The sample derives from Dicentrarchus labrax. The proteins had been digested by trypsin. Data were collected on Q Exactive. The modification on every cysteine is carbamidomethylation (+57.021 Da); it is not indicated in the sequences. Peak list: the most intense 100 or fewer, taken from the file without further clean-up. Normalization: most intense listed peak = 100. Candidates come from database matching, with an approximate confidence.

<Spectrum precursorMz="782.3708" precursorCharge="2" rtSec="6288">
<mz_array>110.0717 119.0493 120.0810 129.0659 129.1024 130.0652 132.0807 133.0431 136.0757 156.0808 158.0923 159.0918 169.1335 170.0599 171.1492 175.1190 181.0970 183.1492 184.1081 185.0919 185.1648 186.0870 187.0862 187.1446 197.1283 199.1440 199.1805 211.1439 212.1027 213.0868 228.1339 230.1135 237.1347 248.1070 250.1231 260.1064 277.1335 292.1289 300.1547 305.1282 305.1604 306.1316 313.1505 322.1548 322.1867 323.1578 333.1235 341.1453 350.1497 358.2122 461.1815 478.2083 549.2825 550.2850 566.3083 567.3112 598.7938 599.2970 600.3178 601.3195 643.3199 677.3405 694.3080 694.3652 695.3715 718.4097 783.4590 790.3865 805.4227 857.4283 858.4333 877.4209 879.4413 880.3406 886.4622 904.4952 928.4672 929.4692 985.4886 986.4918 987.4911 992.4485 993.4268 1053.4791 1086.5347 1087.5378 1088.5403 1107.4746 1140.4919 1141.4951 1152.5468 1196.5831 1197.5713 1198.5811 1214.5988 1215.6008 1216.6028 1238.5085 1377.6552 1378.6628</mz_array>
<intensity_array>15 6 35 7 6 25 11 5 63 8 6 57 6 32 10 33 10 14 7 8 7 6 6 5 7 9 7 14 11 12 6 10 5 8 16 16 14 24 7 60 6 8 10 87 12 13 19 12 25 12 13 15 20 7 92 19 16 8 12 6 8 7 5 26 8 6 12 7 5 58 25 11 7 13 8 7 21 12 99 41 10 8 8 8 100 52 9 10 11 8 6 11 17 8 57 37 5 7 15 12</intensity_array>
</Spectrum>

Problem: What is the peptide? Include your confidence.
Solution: WYQTGAYQPFFR - 99%

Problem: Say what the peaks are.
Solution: 120.0810 [imm. F], 129.0659 [int GA], 136.0757 [imm. Y], 158.0923 [y1-NH3], 159.0918 [imm. W], 175.1190 [y1], 212.1027 [int QT-H2O], 230.1135 [int QT], 292.1289 [int YQ], 305.1604 [y2-NH3], 322.1548 [a2], 322.1867 [y2], 323.1578 [a2 isotope], 350.1497 [b2], 461.1815 [b3-NH3], 478.2083 [b3], 549.2825 [y4-NH3], 550.2850 [y4-NH3 isotope], 566.3083 [y4], 567.3112 [y4 isotope], 598.7938 [y10-H2O++], 599.2970 [y10-H2O++ isotope], 677.3405 [y5-NH3], 694.3652 [y5], 695.3715 [y5 isotope], 857.4283 [y6], 858.4333 [y6 isotope], 928.4672 [y7], 929.4692 [y7 isotope], 985.4886 [y8], 986.4918 [y8 isotope], 987.4911 [y8 2nd isotope], 1086.5347 [y9], 1087.5378 [y9 isotope], 1088.5403 [y9 2nd isotope], 1196.5831 [y10-H2O], 1197.5713 [y10-NH3], 1198.5811 [y10-NH3 isotope], 1214.5988 [y10], 1215.6008 [y10 isotope], 1216.6028 [y10 2nd isotope], 1377.6552 [y11], 1378.6628 [y11 isotope]

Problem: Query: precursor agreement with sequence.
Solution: We calculate m/z 782.3726, so the error is -2.3 ppm.

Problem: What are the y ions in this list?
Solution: y1, y2, y4, y5, y6, y7, y8, y9, y10 and y11.

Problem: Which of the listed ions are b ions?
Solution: b2 and b3.